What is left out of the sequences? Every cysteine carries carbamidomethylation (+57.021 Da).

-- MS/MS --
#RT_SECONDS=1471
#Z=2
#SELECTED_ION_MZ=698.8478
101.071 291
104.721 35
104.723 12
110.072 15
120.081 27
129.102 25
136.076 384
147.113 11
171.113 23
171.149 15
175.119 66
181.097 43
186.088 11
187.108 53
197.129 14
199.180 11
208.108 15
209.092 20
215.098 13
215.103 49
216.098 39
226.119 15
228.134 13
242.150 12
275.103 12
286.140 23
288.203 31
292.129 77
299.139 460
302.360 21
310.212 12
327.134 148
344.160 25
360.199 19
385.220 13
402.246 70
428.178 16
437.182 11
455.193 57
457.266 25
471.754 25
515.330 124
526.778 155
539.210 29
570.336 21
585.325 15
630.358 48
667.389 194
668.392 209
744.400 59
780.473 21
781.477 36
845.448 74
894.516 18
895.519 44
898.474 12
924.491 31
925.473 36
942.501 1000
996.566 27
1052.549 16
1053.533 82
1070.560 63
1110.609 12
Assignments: 175.12 y1 +R, 288.20 y2 +L, 402.25 y3 +N, 515.33 y4 +I, 630.36 y5 +D, 744.40 y6 +N, 845.45 y7 +T, 942.50 y8 +P, 471.75 y8 2+, 1070.56 y9 +Q, 327.13 b2 +YY, 455.19 b3 +Q, 385.22 y3-NH3, 924.49 y8-H2O, 925.47 y8-NH3, 1052.55 y9-H2O, 1053.53 y9-NH3, 526.78 y9-H2O 2+, 437.18 b3-H2O, 299.14 a2, 216.10 int(TN), 226.12 int(QP), 228.13 int(IN), 292.13 int(YQ), 428.18 int(PTND), 101.07 immonium Q, 136.08 immonium Y
Likeliest peptide: YYQPTNDINLR
Probability correct: 0.99
Formula: C62H93N17O20 | Calculated monoisotopic mass: 1395.6783 Da | Precursor mass error: +2.0 ppm | Bond coverage: 9 of 10 | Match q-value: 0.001 | Order not fixed by the main ion series: none

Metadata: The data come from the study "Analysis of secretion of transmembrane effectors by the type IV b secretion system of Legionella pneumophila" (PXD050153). Biological source: Legionella pneumophila. Peptides were produced with trypsin as the protease. Instrument and fragmentation method: Q Exactive, HCD.